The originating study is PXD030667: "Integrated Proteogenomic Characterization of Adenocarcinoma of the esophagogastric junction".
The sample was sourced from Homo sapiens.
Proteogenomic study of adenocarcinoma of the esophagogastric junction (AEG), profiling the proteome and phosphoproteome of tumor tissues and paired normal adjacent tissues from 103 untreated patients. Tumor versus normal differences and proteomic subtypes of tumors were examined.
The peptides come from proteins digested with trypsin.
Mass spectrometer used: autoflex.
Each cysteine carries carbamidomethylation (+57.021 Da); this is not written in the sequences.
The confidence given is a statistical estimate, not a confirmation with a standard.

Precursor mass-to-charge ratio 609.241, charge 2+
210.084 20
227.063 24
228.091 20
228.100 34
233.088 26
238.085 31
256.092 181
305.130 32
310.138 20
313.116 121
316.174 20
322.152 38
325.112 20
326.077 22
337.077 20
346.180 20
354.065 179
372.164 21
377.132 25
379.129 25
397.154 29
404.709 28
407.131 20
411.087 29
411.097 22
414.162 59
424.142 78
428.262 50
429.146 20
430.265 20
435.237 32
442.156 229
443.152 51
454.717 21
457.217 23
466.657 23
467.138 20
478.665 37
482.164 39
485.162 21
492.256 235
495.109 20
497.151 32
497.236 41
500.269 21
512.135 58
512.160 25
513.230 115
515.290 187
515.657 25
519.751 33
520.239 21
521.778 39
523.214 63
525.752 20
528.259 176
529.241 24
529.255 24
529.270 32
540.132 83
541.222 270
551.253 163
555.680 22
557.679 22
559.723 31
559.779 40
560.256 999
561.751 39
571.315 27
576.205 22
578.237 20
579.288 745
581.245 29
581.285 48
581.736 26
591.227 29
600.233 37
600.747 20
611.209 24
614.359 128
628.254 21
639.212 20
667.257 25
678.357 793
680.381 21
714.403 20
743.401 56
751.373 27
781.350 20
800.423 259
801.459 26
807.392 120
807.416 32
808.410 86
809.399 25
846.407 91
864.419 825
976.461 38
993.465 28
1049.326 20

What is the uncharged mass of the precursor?
A neutral mass of 1216.467 Da follows from (m/z − 1.00728) × 2.

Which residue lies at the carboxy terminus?
It is arginine (R).

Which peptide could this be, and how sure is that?
- S(ph)GEGEVSGLM(ox)R: 99%

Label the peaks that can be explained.
256.09: b3-H3PO4 | 305.13: y2-NH3 | 313.12: b4-H3PO4 | 322.15: y2 | 326.08: a3 | 354.07: b3 | 411.09: b4 | 428.26: y4-CH4SO | 435.24: y3 | 442.16: b5-H3PO4 | 492.26: y4 | 497.24: y9^2 | 512.14: a5 | 515.29: y5-CH4SO | 525.75: y10^2 | 540.13: b5 | 541.22: b6-H3PO4 | 560.26: prec-H3PO4^2 | 579.29: y5 | 600.23: prec-H2O^2 | 614.36: y6-CH4SO | 628.25: b7-H3PO4 | 678.36: y6 | 743.40: y7-CH4SO | 800.42: y8-CH4SO | 807.39: y7 | 846.41: y8-H2O | 864.42: y8 | 993.47: y9